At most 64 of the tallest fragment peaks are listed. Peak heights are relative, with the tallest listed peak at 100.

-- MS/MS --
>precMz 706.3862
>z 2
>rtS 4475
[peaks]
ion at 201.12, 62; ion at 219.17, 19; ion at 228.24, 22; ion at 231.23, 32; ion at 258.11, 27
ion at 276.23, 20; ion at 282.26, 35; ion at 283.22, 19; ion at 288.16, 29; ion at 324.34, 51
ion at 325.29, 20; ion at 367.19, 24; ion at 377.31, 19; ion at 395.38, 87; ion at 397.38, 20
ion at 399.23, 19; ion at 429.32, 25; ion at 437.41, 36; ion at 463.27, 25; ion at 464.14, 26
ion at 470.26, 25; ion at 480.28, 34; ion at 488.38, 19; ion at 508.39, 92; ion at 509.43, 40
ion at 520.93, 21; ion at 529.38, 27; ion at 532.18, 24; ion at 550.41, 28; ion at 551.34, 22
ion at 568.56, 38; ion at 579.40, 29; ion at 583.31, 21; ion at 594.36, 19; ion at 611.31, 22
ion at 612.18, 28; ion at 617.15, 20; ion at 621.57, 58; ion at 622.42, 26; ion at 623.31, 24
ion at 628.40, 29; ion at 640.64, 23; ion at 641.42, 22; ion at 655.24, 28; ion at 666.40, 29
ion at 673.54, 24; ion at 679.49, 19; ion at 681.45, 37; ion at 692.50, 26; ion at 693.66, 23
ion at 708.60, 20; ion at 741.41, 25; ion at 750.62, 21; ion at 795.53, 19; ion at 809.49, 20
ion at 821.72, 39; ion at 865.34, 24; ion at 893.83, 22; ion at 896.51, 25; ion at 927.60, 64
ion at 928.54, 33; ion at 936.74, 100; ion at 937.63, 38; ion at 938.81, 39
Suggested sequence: APLLIIAEDVTGEA
Match probability: 99%
Close rivals: none
Calculated monoisotopic mass: 1410.7606 Da
Bonds covered: 10 of 13
Observed mass: 1410.758 Da
Assignments: 219.17 y2, 276.23 y3, 282.26 b3, 377.31 y4, 395.38 b4, 508.39 b5, 509.43 b5+i, 621.57 b6, 622.42 b6+i, 692.50 b7, 821.72 b8, 936.74 b9, 937.63 b9+i

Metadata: Source species: Arabidopsis thaliana. Protein digestion was performed with trypsin. Tandem mass spectra were obtained on Orbitrap Fusion by means of HCD fragmentation. Fragment masses are of low resolution, good to about 0.5 m/z.